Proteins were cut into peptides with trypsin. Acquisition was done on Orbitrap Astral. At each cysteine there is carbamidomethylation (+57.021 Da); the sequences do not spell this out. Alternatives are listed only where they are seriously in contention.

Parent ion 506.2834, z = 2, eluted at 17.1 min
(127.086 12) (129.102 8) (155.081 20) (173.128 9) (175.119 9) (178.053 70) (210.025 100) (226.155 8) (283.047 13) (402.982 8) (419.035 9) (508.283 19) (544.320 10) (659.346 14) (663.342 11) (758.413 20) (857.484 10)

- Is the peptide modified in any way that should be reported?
  No, none to report.

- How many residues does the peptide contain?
  10 residues long.

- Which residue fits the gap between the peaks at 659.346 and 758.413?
  The peaks are 99.067 apart, matching valine (V) with residue mass 99.068.

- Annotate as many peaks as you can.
  y1 +R (175.12), y5 (544.32), y6 +D (659.35), y7 +V (758.41), y8 +V (857.48), b2 +GP (155.08), a2 (127.09), a3 (226.16)

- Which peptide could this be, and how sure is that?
  - GPVVDNAALR | almost certain, 99%

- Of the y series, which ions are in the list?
  y1, y5, y6, y7 and y8.

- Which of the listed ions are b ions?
  b2.